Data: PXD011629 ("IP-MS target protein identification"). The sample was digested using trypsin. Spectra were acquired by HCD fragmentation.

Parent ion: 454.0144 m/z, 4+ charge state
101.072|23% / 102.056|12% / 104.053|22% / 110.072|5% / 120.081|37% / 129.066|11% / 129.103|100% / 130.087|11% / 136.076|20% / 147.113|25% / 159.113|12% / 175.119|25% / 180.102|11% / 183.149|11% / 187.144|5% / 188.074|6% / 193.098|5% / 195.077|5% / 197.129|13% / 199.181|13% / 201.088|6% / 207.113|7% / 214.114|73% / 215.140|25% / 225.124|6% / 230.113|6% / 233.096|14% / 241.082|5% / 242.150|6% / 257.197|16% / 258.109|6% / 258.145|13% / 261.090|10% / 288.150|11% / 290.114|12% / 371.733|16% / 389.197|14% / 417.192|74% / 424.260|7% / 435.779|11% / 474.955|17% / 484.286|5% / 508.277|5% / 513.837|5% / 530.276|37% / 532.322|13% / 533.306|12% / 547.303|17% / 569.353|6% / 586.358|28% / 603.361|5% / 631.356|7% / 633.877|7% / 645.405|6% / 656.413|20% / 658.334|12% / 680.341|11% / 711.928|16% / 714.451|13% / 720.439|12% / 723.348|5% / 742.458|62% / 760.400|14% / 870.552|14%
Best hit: RMEIQEAIKKPLTQK, very low / MEIQEAIKKPLTQKR, very low / MEIQEAIKKPITQKR, very low
Measured neutral mass: 1812.028 Da
Fragment assignments, assuming the first:
101.072  immonium Q
102.056  immonium E
104.053  immonium M
129.103  y1-H2O+
130.087  y1-NH3+
147.113  y1+
180.102  y3-NH3++
258.145  y2-NH3+
288.150  b2+
389.197  a3+
417.192  b3+
513.837  y9++
530.276  b4+
569.353  y10-H2O++
586.358  y5+
633.877  y11-NH3++
658.334  b5+
714.451  y6+